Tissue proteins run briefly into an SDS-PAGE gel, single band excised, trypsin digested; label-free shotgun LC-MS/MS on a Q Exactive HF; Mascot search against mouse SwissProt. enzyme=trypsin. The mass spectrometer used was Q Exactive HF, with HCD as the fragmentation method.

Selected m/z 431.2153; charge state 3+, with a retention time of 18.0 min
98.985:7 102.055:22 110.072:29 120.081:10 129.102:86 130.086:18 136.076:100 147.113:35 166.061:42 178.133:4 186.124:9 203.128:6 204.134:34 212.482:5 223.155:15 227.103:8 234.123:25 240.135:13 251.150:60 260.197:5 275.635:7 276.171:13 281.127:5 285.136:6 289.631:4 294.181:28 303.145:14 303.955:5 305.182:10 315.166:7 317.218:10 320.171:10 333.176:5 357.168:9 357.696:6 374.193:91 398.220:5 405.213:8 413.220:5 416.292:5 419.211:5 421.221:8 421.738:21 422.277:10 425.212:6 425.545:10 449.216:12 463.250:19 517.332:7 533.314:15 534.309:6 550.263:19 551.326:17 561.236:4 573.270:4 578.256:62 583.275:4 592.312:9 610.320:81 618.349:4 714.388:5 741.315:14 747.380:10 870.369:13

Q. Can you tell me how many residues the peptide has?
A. Residues: 9.

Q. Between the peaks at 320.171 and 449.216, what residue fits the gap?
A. The peaks are 129.045 apart, matching glutamate (E) with residue mass 129.043.

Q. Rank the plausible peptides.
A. YREEYEKFK (99%)

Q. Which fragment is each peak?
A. 147.113 is y1 | 294.181 is y2 | 422.277 is y3 | 551.326 is y4 | 714.388 is y5 | 357.696 is y5++ | 320.171 is b2 | 449.216 is b3 | 578.256 is b4 | 289.631 is b4++ | 741.315 is b5 | 870.369 is b6 | 573.270 is b8++ | 129.102 is y1-H2O | 130.086 is y1-NH3 | 276.171 is y2-H2O | 203.128 is y3-NH3++ | 533.314 is y4-H2O | 303.145 is b2-NH3 | 561.236 is b4-NH3 | 421.221 is a3 | 550.263 is a4 | 425.212 is precursor-H2O+++ | 425.545 is precursor-NH3+++ | 405.213 is internal EKF | 102.055 is imm(E) | 120.081 is imm(F) | 136.076 is imm(Y)
Probable second peptide in the scan: IHFGTTGK/2 at m/z 430.73, with 204.134 is y2 | 251.150 is b2 | 305.182 is y3 | 398.220 is b3 | 463.250 is y5 | 610.320 is y6 | 747.380 is y7